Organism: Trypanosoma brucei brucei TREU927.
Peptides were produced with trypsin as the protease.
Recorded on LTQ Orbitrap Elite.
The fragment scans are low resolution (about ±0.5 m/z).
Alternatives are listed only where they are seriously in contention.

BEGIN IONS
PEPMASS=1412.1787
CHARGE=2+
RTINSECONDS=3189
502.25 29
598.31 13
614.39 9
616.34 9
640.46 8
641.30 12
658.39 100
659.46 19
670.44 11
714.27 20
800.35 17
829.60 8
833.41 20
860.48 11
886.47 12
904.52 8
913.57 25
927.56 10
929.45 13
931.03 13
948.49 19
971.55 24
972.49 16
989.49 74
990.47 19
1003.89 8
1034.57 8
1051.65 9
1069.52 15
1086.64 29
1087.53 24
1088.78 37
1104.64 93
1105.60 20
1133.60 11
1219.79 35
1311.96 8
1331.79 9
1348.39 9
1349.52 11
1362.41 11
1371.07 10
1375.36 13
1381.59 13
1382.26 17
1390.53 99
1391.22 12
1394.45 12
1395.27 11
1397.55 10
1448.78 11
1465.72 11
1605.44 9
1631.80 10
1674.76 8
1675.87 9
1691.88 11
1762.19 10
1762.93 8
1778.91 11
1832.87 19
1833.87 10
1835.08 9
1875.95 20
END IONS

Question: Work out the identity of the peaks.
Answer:
* 502.25 = y4
* 658.39 = y5
* 860.48 = y7
* 989.49 = y8
* 1465.72 = y12
* 1778.91 = y15
* 1088.78 = y19^2
* 1219.79 = y21^2
* 640.46 = y5-H2O
* 641.30 = y5-NH3
* 971.55 = y8-H2O
* 1349.52 = y11-NH3
* 1674.76 = y14-NH3
* 800.35 = b8-H2O
* 913.57 = b9-H2O
* 1104.64 = y9 or a11
* 1691.88 = y14 or a16
* 659.46 = y5+i
* 990.47 = y8+i
* 1675.87 = y14-NH3+i

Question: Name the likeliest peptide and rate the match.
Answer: TVANYVGLINSPEVFDDESDRPETR - 0.99

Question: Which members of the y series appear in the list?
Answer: y4, y5, y7, y8, y12, y15, y19 and y21.